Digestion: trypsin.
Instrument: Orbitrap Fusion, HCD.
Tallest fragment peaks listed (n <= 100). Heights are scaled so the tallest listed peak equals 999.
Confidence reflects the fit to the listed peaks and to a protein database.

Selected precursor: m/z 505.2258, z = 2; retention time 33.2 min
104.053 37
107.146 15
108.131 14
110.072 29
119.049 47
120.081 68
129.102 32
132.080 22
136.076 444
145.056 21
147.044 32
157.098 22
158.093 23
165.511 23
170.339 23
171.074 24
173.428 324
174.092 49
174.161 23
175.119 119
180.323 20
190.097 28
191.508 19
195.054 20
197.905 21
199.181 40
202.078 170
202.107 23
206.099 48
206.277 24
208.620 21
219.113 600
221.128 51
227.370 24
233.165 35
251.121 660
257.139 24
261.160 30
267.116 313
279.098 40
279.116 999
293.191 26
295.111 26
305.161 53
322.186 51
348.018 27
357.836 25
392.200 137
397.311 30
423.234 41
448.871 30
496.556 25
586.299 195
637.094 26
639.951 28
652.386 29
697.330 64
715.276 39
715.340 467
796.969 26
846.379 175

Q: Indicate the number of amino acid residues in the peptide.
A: Residues: 7.

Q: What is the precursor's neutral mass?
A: 1008.437 Da [(m/z − 1.00728) × 2].

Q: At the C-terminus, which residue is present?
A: R, that is, arginine.

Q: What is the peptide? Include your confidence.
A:
1. YMEYTFR | secure, 99%

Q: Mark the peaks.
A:
715.340,y5
136.076,imm. Y
267.116,a2
586.299,y4
846.379,y6
175.119,y1
120.081,imm. F
697.330,y5-H2O
305.161,y2-NH3
322.186,y2
423.234,y3
104.053,imm. M
295.111,b2
158.093,y1-NH3

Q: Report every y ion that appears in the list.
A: y1, y2, y3, y4, y5 and y6.

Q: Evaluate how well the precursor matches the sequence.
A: The error is -0.5 ppm, given a calculated m/z of 505.2260.

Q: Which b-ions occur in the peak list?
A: b2.